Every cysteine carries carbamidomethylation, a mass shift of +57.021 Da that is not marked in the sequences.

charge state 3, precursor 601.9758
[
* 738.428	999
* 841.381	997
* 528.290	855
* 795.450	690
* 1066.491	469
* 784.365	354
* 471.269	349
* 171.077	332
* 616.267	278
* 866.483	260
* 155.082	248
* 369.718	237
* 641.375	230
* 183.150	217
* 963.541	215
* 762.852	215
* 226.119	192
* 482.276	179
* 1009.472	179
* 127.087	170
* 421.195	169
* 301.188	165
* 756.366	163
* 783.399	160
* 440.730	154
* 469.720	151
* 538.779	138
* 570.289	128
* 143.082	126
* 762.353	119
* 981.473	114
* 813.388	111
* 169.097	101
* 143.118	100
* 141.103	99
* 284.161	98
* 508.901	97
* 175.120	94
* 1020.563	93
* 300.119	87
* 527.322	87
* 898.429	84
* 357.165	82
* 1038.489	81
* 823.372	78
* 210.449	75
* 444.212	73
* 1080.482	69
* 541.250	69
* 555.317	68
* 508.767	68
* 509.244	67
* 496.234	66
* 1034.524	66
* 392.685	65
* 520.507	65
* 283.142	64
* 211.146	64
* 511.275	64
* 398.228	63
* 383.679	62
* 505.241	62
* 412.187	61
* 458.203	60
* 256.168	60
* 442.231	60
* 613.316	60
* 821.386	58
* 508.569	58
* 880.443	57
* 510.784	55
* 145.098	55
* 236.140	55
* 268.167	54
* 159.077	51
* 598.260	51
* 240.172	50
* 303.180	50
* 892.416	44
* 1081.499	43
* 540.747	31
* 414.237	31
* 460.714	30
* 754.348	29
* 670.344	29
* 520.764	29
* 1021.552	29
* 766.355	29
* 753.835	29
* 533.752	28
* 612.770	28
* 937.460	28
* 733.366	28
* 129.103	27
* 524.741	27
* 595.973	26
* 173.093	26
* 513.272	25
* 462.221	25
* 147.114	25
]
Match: DRGETGPAGPAGPIGPAGAR
How sure: very high, 99%
PTMs: none
Formula: C75H122N26O26
Theoretical neutral mass: 1802.9024 Da
Error: +1.8 ppm
Intensity explained: 71%
Backbone bonds with an ion: 13 of 19
Precursor neutral mass: 1802.906 Da
Cleavage: one end was not made by the enzyme
Marked peaks: 127.087 -> internal GP-CO, 141.103 -> internal PA-CO, 155.082 -> internal GP, 159.077 -> internal TG, 169.097 -> internal PA, 175.120 -> y1, 183.150 -> internal PI-CO, 211.146 -> internal PI, 226.119 -> internal GPA, 236.140 -> y5++, 268.167 -> internal GPI, 283.142 -> internal GPAG, 303.180 -> y3, 357.165 -> b7++, 369.718 -> y8++, 383.679 -> b8-H2O++, 392.685 -> b8++, 398.228 -> y9++, 412.187 -> b9-H2O++, 421.195 -> b9++, 458.203 -> b4, 460.714 -> b10-H2O++, 469.720 -> b10++, 471.269 -> y5, 482.276 -> y11++, 496.234 -> b11-H2O++, 505.241 -> b11++, 510.784 -> y12++, 524.741 -> b12-H2O++, 528.290 -> y6, 533.752 -> b12++, 595.973 -> precursor-H2O+++, 598.260 -> b6-H2O, 616.267 -> b6, 641.375 -> y7, 738.428 -> y8, 756.366 -> a8, 766.355 -> b8-H2O, 784.365 -> b8, 795.450 -> y9, 813.388 -> a9, 823.372 -> b9-H2O, 841.381 -> b9, 866.483 -> y10, 963.541 -> y11, 981.473 -> a11, 1009.472 -> b11, 1020.563 -> y12, 1066.491 -> b12

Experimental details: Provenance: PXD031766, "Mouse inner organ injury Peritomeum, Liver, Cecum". The sample was obtained from Mus musculus. Proteins were cut into peptides with trypsin. Peptides were fragmented with HCD and the spectra were recorded on Q Exactive HF.